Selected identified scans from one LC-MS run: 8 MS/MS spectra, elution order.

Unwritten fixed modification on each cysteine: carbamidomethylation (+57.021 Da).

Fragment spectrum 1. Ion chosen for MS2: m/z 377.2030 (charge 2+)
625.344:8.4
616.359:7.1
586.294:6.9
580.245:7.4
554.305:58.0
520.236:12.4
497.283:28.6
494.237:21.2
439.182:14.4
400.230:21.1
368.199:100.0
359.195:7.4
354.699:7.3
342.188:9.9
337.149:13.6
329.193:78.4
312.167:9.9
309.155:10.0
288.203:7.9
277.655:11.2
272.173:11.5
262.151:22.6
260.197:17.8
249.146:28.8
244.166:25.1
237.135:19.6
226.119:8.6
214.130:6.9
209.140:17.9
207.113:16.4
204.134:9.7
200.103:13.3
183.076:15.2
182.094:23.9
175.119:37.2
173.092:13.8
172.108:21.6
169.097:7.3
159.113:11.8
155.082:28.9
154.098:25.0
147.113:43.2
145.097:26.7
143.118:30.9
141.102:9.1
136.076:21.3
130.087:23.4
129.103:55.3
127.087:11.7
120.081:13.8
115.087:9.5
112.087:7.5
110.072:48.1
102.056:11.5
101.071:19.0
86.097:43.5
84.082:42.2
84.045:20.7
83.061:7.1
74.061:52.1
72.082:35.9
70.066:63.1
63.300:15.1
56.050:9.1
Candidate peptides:
- QAGPAPGR (99%)
Peak assignments: 70.066 is immonium P; 84.045 is immonium Q-NH3; 101.071 is a1+; 112.087 is immonium R-NH3; 172.108 is a2+; 175.119 is y1+; 182.094 is b2-H2O+; 183.076 is b2-NH3+; 200.103 is b2+; 214.130 is y2-H2O+; 226.119 is internal AGP; 249.146 is y5++; 277.655 is y6++; 312.167 is y3-NH3+; 329.193 is y3+; 337.149 is b4-NH3+; 368.199 is prec-H2O++; 400.230 is y4+; 497.283 is y5+; 554.305 is y6+; 625.344 is y7+

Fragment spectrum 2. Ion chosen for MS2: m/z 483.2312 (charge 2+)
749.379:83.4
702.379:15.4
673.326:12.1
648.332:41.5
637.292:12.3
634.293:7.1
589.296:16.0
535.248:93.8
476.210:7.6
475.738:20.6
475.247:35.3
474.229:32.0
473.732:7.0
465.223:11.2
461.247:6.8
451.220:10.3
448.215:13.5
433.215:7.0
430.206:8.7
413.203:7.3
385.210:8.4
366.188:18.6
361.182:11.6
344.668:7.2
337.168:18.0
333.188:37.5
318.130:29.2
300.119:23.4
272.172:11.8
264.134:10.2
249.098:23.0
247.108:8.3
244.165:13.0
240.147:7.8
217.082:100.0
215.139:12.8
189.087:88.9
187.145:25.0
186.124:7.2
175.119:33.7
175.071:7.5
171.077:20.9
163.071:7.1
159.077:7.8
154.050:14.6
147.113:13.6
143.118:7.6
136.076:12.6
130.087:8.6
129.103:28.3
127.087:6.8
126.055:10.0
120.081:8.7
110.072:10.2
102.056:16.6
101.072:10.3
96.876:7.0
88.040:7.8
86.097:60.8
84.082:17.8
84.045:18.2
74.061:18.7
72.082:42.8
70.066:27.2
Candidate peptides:
- SETLSDGTR (99%)
Peak assignments: 74.061 is immonium T; 84.045 is immonium E-H2O; 86.097 is immonium L/I; 88.040 is immonium D; 102.056 is immonium E; 159.077 is internal GT; 175.119 is y1+; 187.145 is internal TL-CO; 189.087 is a2+; 215.139 is internal TL; 217.082 is b2+; 300.119 is b3-H2O+; 318.130 is b3+; 333.188 is y3+; 366.188 is y7-H2O++; 413.203 is b4-H2O+; 430.206 is y4-H2O+; 448.215 is y4+; 474.229 is prec-H2O++; 535.248 is y5+; 648.332 is y6+; 749.379 is y7+

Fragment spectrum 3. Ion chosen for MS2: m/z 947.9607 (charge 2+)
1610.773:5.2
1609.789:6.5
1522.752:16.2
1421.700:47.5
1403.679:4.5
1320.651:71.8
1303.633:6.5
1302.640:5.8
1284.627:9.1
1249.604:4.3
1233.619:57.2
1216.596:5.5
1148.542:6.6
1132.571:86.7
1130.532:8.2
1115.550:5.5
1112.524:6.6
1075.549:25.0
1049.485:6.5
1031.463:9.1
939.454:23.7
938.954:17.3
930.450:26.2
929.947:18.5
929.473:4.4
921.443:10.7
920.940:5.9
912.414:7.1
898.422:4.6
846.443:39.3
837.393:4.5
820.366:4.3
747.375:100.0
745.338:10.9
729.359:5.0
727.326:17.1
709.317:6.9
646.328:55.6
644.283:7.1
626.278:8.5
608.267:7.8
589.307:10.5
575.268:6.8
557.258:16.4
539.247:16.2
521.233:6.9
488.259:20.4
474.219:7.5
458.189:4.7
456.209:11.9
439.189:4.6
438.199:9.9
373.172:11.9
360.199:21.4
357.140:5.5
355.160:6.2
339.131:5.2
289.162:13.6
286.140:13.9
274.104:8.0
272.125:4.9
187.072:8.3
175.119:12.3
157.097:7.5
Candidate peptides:
- VGESTTSTGQTVTGTQANR (99%)
Peak assignments: 157.097 is b2+; 175.119 is y1+; 187.072 is internal GE; 274.104 is internal GES; 286.140 is b3+; 289.162 is y2+; 355.160 is b4-H2O+; 360.199 is y3+; 373.172 is b4+; 456.209 is b5-H2O+; 474.219 is b5+; 488.259 is y4+; 557.258 is b6-H2O+; 575.268 is b6+; 589.307 is y5+; 644.283 is b7-H2O+; 646.328 is y6+; 729.359 is y7-H2O+; 745.338 is b8-H2O+; 747.375 is y7+; 820.366 is b9+; 846.443 is y8+; 898.422 is y18++; 929.473 is y9-H2O+; 938.954 is prec-H2O++; 939.454 is prec-NH3++; 1031.463 is b11-H2O+; 1075.549 is y10+; 1115.550 is y11-NH3+; 1130.532 is b12-H2O+; 1132.571 is y11+; 1148.542 is b12+; 1216.596 is y12-NH3+; 1233.619 is y12+; 1302.640 is y13-H2O+; 1303.633 is y13-NH3+; 1320.651 is y13+; 1403.679 is y14-H2O+; 1421.700 is y14+; 1522.752 is y15+; 1609.789 is y16+

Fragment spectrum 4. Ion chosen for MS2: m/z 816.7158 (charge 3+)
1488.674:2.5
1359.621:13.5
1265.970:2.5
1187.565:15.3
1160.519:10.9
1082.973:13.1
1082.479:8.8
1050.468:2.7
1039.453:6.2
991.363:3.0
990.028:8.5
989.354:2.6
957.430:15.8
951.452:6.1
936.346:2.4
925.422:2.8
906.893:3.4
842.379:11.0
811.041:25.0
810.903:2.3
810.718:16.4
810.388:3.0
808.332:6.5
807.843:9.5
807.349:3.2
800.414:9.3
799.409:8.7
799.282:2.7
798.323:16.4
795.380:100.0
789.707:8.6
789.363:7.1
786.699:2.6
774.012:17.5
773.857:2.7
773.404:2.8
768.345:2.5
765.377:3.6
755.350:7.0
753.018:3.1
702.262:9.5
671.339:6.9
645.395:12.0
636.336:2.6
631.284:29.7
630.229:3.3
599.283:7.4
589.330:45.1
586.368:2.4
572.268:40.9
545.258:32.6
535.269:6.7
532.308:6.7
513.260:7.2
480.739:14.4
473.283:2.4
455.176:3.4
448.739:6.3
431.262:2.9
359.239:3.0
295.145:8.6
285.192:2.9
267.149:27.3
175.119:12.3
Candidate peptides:
- KGVSYTEHAVDGDEPGRDAM(+15.99)AAR (90%)
Peak assignments: 175.119 is y1+; 285.192 is b3+; 448.739 is y9-CH4SO++; 480.739 is y9++; 513.260 is y10-CH4SO++; 535.269 is y5+; 545.258 is y10++; 599.283 is y12-CH4SO++; 631.284 is y12++; 636.336 is b6+; 765.377 is b7+; 773.857 is y15++; 774.012 is y22+++; 789.363 is y7-NH3+; 795.380 is prec-CH4SO+++; 810.718 is prec-H2O+++; 811.041 is prec-NH3+++; 842.379 is y16++; 906.893 is y17++; 957.430 is b18++; 1050.468 is y20-CH4SO++; 1082.479 is y20++; 1082.973 is y20++ M+1; 1160.519 is y22++; 1187.565 is b11+; 1359.621 is b13+; 1488.674 is b14+

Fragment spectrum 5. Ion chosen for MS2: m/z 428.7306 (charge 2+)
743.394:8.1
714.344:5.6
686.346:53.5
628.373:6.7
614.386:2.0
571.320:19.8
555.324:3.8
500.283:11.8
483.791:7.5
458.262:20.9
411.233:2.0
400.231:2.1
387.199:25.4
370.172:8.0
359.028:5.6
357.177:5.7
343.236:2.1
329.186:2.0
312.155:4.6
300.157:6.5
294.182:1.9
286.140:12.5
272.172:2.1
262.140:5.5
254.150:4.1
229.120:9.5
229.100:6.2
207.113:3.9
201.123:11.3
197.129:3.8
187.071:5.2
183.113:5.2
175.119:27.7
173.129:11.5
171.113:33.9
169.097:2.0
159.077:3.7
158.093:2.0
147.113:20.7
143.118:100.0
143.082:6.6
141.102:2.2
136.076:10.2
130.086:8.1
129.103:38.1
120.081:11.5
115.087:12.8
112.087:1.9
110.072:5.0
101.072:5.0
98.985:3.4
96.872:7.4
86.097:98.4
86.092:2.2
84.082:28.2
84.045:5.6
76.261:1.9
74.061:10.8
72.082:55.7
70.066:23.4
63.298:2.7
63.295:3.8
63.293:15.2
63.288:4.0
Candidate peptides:
- AVDALPDR (99%)
Peak assignments: 70.066 is immonium P; 72.082 is immonium V; 86.097 is immonium L/I; 112.087 is immonium R-NH3; 143.118 is a2+; 158.093 is y1-NH3+; 159.077 is internal DA-CO; 171.113 is b2+; 175.119 is y1+; 187.071 is internal DA; 286.140 is b3+; 300.157 is internal DAL; 357.177 is b4+; 370.172 is y3-NH3+; 387.199 is y3+; 500.283 is y4+; 571.320 is y5+; 686.346 is y6+

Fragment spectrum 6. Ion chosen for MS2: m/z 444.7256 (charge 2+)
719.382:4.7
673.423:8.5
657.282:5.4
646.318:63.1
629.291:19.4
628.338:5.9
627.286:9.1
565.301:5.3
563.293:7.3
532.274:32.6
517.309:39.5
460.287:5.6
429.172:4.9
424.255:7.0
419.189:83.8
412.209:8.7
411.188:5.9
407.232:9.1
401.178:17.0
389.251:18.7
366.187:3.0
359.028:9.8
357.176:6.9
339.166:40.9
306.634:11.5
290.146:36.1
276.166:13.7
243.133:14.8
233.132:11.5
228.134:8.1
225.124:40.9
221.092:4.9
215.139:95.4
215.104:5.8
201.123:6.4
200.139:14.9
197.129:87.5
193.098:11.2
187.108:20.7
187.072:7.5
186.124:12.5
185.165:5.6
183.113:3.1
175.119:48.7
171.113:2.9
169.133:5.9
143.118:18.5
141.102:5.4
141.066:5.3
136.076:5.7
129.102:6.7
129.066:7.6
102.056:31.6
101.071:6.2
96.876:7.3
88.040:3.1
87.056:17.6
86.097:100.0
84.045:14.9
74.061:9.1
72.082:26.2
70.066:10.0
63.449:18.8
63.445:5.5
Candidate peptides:
- ELNIEDR (99%)
Peak assignments: 84.045 is immonium E-H2O; 86.097 is immonium L/I; 87.056 is immonium N; 88.040 is immonium D; 102.056 is a1+; 175.119 is y1+; 200.139 is internal LN-CO; 215.139 is a2+; 225.124 is b2-H2O+; 228.134 is internal LN; 243.133 is b2+; 290.146 is y2+; 339.166 is b3-H2O+; 357.176 is b3+; 401.178 is y3-H2O+; 419.189 is y3+; 532.274 is y4+; 629.291 is y5-NH3+; 646.318 is y5+

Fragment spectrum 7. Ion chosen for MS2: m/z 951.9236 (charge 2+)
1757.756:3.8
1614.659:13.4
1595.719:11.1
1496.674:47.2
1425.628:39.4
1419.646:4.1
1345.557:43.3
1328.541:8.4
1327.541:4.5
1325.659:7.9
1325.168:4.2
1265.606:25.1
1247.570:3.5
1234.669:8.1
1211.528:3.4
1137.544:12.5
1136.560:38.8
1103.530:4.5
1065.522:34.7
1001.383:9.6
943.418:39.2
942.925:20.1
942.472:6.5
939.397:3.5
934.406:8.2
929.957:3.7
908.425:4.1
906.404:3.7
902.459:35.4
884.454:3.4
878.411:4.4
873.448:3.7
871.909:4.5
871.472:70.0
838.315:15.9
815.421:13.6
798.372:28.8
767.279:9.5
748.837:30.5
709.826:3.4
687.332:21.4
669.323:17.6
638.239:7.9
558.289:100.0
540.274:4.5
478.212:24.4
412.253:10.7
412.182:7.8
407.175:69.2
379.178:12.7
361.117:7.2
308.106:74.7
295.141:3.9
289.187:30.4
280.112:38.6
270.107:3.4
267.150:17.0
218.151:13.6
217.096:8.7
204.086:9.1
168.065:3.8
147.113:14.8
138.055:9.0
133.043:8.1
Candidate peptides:
- CFVACEAYSKEPGDAAK (99%)
Peak assignments: 133.043 is a1+; 147.113 is y1+; 218.151 is y2+; 270.107 is internal PGD; 280.112 is a2+; 289.187 is y3+; 308.106 is b2+; 361.117 is internal ACE; 379.178 is a3+; 407.175 is b3+; 412.182 is internal PGDAA; 478.212 is b4+; 540.274 is y6-H2O+; 558.289 is y6+; 638.239 is b5+; 669.323 is y7-H2O+; 687.332 is y7+; 748.837 is y14++; 767.279 is b6+; 798.372 is y15++; 815.421 is y8+; 838.315 is b7+; 871.909 is y16++; 884.454 is y9-H2O+; 902.459 is y9+; 942.925 is prec-H2O++; 943.418 is prec-NH3++; 1001.383 is b8+; 1065.522 is y10+; 1136.560 is y11+; 1265.606 is y12+; 1327.541 is b11-H2O+; 1328.541 is b11-NH3+; 1345.557 is b11+; 1425.628 is y13+; 1496.674 is y14+; 1614.659 is b14+

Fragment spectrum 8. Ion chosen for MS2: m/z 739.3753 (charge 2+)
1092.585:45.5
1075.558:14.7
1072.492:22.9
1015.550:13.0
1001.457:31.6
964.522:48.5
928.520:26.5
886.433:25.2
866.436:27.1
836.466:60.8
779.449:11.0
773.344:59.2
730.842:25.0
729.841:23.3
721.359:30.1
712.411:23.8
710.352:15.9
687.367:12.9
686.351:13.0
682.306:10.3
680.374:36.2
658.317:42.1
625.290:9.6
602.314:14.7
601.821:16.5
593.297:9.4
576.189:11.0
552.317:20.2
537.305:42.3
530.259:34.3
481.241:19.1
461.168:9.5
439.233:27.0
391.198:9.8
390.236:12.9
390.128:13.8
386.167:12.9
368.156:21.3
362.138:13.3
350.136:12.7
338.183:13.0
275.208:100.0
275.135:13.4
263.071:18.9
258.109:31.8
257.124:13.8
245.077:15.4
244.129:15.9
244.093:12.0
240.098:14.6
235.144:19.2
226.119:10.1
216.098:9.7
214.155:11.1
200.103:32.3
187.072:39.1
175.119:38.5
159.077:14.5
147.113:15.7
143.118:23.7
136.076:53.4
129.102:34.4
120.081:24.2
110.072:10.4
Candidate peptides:
- DAAQQQGVQLTYR (99%)
Peak assignments: 136.076 is immonium Y; 159.077 is a2+; 175.119 is y1+; 187.072 is b2+; 240.098 is b3-H2O+; 258.109 is b3+; 338.183 is y2+; 368.156 is b4-H2O+; 386.167 is b4+; 439.233 is y3+; 552.317 is y4+; 601.821 is y10-H2O++; 602.314 is y10-NH3++; 680.374 is y5+; 779.449 is y6+; 836.466 is y7+; 964.522 is y8+; 1075.558 is y9-NH3+; 1092.585 is y9+

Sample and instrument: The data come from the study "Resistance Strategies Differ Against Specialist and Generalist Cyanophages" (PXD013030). The sample: organism: Synechococcus; treatment: cyanophage infection. Enzyme: trypsin. The fragmentation method was HCD, and the measurements were made on Q Exactive.